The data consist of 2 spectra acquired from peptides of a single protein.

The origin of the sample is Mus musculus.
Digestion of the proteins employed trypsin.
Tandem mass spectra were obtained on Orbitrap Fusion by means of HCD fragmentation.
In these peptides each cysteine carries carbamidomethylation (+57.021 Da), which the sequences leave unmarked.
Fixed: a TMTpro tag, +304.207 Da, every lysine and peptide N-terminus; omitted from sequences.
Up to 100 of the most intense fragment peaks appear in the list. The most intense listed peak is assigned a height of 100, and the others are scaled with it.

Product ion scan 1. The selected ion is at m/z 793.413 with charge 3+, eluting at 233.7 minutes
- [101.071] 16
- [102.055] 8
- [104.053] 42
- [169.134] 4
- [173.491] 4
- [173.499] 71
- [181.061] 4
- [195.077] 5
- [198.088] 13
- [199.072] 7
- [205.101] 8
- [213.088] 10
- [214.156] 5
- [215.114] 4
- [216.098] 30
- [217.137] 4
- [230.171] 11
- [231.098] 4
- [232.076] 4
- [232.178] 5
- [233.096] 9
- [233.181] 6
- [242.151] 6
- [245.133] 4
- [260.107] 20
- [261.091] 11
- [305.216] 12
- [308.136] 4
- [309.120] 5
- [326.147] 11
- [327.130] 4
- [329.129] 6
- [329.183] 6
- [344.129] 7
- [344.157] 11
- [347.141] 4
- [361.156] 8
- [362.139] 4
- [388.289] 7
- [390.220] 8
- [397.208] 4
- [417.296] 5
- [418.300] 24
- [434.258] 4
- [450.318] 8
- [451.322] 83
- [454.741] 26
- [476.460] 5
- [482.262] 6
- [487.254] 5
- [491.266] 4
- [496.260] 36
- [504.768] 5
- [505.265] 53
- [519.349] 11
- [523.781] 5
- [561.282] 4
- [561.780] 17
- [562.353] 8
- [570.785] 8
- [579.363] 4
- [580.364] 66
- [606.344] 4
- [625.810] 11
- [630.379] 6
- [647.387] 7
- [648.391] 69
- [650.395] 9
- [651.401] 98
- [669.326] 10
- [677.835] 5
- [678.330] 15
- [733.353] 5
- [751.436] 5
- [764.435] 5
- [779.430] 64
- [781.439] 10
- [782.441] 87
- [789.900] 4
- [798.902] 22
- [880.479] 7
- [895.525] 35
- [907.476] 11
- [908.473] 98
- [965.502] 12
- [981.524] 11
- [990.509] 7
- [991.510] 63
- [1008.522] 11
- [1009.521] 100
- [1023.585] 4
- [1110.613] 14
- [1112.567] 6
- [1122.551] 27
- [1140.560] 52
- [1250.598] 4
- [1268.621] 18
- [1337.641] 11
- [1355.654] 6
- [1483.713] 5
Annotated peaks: y1 451.322, y2 580.364, y3 651.401, y4 782.441, y5 895.525, y6 1023.585, y7 1110.613, b1 418.300, b2 519.349, b3 648.391, b4 779.430, b5 908.473, b6 1009.521, b7 1140.560, b8 1268.621, b9 1355.654, b10 1483.713, y2-18 562.353, y4-18 764.435, b3-18 630.379, b6-18 991.510, b7-18 1122.551, b9-18 1337.641, a4 751.436, a5 880.479, a6 981.524, a7 1112.567, QS-18 internal 198.088, TM-28 internal 205.101, TE-18 internal 213.088, QL-28 internal 214.156, QS internal 216.098, LM-28 internal 217.137, TE internal 231.098, TM internal 233.096, QL internal 242.151, LM internal 245.133, MQ internal 260.107, EM internal 261.091, QSQ-18 internal 326.147, MQS-18 internal 329.129, SQL internal 329.183, TEM-18 internal 344.129, QSQ internal 344.157, MQS internal 347.141, TMQ internal 361.156, TEM internal 362.139, imm. Q 101.071, imm. E 102.055, imm. M 104.053, cleaved tag 305.216
Best match: LTEMETMQSQLMAEK, probability 99%

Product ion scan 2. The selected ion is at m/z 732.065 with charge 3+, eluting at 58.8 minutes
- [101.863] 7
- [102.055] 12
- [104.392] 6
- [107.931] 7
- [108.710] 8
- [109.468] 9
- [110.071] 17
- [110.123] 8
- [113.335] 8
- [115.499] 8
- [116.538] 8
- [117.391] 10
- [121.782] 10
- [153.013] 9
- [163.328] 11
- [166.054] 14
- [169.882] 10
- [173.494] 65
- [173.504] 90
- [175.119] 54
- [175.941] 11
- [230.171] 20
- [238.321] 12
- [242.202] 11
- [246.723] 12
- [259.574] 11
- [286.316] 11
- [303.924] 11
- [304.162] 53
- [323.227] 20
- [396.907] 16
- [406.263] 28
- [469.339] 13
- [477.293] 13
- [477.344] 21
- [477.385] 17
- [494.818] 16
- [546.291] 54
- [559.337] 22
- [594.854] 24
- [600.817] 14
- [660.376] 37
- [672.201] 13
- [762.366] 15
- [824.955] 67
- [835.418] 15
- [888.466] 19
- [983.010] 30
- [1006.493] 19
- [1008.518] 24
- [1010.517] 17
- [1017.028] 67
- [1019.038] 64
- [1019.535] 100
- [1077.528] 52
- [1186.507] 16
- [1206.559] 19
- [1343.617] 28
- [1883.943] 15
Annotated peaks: y1 175.119, y2 304.162, y4 546.291, y6 762.366, y8 1006.493, y9 1077.528, y10 1206.559, y11 1343.617, y12^2 888.466, b3^2 494.818, b4^2 559.337, b5^2 594.854, b6^2 660.376, b9^2 824.955, imm. E 102.055, imm. H 110.071
Best match: NKHEAMITDLEER, probability 99%

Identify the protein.
Myosin-9 (Myh9, Q8VDD5).